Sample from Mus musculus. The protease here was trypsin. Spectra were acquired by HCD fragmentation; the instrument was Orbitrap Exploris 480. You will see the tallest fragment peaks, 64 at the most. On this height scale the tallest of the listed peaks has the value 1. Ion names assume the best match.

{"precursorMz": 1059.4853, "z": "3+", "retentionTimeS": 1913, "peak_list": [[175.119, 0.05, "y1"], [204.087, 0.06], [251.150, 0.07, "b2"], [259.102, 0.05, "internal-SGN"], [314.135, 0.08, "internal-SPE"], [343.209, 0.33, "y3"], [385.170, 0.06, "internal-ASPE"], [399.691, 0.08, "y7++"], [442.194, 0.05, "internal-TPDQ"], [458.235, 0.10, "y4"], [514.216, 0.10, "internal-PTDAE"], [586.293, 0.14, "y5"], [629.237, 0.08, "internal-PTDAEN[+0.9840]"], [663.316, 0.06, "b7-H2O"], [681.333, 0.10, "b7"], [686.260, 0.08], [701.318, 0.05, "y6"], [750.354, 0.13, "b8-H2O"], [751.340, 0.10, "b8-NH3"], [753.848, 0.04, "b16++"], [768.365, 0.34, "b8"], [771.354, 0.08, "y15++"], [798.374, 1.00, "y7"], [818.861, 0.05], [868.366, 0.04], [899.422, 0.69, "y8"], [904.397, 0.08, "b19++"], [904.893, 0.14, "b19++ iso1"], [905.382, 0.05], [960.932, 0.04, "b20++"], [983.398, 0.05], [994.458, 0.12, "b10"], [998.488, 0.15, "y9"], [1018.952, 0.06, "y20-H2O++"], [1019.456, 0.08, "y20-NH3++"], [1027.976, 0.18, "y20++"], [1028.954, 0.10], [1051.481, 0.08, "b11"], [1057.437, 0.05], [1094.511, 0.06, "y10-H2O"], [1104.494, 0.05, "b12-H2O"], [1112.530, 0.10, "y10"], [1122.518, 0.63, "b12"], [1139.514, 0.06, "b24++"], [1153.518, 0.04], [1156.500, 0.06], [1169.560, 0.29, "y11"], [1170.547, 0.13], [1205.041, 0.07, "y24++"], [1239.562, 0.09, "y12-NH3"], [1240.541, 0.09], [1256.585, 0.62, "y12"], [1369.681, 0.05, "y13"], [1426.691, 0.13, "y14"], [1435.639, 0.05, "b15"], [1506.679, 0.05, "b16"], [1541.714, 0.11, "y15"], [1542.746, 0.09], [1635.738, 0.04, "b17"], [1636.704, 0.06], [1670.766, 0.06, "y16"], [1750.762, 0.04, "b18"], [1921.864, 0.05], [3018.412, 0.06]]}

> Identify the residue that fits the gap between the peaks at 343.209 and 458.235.
Gap of 115.026 observed, consistent with residue mass 115.027 for aspartate (D).

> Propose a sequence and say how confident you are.
IHSANSASPEGAPTDAEN[+0.9840]GISGNVTPDQDPAR
Confidence in the match: 95%

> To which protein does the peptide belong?
Protein Noxp20 (Fam114a1, Q9D281), residues 162 to 193.

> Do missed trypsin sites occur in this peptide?
None.